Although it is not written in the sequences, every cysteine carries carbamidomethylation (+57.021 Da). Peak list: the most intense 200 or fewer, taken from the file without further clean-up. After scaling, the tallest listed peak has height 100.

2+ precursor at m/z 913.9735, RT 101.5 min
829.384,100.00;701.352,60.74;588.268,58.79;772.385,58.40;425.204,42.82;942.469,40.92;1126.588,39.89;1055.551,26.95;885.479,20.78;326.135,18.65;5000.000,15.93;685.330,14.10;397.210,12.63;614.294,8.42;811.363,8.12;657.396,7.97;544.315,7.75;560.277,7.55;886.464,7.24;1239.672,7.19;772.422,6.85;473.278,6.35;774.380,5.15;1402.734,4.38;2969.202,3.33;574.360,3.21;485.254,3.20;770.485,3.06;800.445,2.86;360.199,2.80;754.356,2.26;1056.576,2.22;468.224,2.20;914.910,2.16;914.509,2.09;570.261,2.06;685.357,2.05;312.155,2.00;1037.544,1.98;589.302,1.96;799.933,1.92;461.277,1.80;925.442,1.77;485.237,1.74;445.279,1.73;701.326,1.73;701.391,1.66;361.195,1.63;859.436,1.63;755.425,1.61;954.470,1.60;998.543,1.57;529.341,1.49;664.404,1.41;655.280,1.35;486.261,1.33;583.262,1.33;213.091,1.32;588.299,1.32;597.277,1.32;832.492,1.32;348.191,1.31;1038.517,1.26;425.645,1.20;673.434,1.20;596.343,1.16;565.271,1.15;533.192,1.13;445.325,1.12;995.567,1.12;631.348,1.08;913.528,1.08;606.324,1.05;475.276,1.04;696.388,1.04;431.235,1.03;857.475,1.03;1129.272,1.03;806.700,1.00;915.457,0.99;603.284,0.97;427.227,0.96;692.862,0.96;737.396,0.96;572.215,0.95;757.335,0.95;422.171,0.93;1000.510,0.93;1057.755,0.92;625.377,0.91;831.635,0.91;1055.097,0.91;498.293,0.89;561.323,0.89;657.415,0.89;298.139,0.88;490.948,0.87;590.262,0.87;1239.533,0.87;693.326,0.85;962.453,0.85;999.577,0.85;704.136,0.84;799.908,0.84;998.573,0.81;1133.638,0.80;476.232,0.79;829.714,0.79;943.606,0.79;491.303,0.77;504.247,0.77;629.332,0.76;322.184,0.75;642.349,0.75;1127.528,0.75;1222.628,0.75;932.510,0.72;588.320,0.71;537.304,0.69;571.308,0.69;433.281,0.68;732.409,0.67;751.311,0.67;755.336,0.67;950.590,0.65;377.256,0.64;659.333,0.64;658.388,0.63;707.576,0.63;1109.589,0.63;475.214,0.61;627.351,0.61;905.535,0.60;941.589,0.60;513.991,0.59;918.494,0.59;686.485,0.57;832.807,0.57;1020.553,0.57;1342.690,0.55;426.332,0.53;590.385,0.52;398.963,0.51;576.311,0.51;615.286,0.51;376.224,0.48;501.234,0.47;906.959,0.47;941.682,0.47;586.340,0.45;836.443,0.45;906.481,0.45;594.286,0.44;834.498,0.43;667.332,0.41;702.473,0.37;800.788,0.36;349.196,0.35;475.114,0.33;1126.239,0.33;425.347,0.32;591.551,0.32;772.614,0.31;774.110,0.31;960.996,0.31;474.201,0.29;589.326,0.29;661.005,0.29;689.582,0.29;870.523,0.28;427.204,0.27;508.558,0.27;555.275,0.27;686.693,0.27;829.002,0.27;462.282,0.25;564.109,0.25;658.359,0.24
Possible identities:
- [Acetyl]-ADPVYLALLGSAEYFR (prob. 99%)
Precursor error: +4.0 ppm | Intensity explained: 76% | Bond coverage: 12 of 15 | Neutral mass: 1825.932 Da | Residues the ladder does not order: A1-D2, G10-S11, F15-R16
Matched peaks: [(322.184, "y2"), (485.254, "y3"), (614.294, "y4"), (685.330, "y5"), (829.384, "y7"), (942.469, "y8"), (1055.551, "y9"), (1126.588, "y10"), (1239.672, "y11"), (1402.734, "y12"), (799.933, "y14(2+)"), (326.135, "b3"), (425.204, "b4"), (588.268, "b5"), (701.352, "b6"), (772.385, "b7"), (885.479, "b8"), (1342.690, "b13"), (468.224, "y3-17"), (754.356, "y6-18"), (755.336, "y6-17"), (925.442, "y8-17"), (1037.544, "y9-18"), (1038.517, "y9-17"), (692.862, "y12-18(2+)"), (570.261, "b5-18"), (298.139, "a3"), (397.210, "a4"), (857.475, "a8"), (312.155, "internal DPV"), (348.191, "internal YLA"), (376.224, "internal VYL"), (461.277, "internal YLAL"), (473.278, "internal PVYL"), (544.315, "internal PVYLA"), (657.396, "internal PVYLAL"), (349.196, "internal YLA M+1"), (462.282, "internal YLAL M+1"), (486.261, "y3 M+1")]

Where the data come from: Sample species: Adineta vaga. Conditions of this sample: material: whole animal soluble protein extract. Proteolysis was carried out with trypsin. Instrument for these spectra: timsTOF Pro.